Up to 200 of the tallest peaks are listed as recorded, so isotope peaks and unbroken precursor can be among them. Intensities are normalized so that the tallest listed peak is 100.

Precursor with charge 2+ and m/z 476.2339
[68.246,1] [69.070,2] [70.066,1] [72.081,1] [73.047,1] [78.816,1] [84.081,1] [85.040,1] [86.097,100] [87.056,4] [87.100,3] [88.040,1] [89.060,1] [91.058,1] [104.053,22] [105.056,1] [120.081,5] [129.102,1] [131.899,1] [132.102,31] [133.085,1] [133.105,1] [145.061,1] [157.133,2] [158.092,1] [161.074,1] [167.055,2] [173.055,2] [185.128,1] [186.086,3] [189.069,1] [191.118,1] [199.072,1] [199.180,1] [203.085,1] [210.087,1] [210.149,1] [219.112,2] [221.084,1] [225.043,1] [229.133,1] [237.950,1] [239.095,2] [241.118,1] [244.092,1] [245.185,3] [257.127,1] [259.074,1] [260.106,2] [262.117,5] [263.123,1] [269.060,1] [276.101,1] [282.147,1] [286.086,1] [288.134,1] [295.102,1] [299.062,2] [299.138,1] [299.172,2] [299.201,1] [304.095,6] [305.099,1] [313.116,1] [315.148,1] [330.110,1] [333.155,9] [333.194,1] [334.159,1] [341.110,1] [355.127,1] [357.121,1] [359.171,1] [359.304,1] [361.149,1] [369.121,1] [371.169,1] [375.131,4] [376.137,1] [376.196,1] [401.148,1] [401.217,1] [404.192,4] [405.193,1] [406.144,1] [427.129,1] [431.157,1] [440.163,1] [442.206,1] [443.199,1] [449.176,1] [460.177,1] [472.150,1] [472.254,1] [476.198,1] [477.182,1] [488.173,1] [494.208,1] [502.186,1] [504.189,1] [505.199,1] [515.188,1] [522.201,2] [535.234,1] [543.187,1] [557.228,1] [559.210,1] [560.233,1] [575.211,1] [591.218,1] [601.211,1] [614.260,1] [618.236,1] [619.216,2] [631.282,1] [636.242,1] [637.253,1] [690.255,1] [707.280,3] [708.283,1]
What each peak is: 86.10 L/I immonium, 87.06 N immonium, 87.10 L/I immonium isotope, 88.04 a1, 104.05 M immonium, 105.06 M immonium isotope, 120.08 F immonium, 132.10 y1, 133.11 y1 isotope, 145.06 a2, 157.13 int. AL-CO, 158.09 int. NA-CO, 161.07 int. GM-CO, 173.06 b2, 185.13 int. AL, 186.09 int. NA, 189.07 int. GM, 191.12 int. AF-CO, 203.09 int. MA, 219.11 int. AF, 245.19 y2, 260.11 int. GMA, 262.12 int. FN, 263.12 int. FN isotope, 276.10 a3, 286.09 b3-H2O, 299.17 int. NAL, 304.10 b3, 305.10 b3 isotope, 333.16 int. AFN, 334.16 int. AFN isotope, 357.12 b4-H2O, 375.13 b4, 376.14 b4 isotope, 404.19 int. AFNA, 405.19 int. AFNA isotope, 494.21 a5, 504.19 b5-H2O, 522.20 b5, 618.24 b6-H2O, 619.22 b6-NH3, 636.24 b6, 690.26 b7-NH3, 707.28 b7, 708.28 b7 isotope
Peptide: DGMAFNALI
Posterior probability: 0.99
Mods: none; Chemical formula: C42H66N10O13S; Precursor mass error: +0.1 ppm; Matched intensity: 81%; Cleavages seen: 7 of 8; Protein: Spectrin beta chain, non-erythrocytic 1 (SPTBN1, Q01082); Residues: 204-212; Neutral mass: 950.453 Da; Order not fixed by the main ion series: D1-G2

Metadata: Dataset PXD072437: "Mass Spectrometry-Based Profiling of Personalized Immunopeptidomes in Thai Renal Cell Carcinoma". The sample was sourced from Homo sapiens. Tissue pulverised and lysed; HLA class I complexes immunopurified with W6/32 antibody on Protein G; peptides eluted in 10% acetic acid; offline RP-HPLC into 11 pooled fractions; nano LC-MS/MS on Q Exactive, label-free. Conditions of this sample: material: kidney tumour tissue; clinical group: renal cell carcinoma; extract: HLA class I immunopeptides (W6/32 immunoprecipitation); fraction: 7. Take into account that no protease digestion was applied to these peptides. Spectra from Q Exactive HF.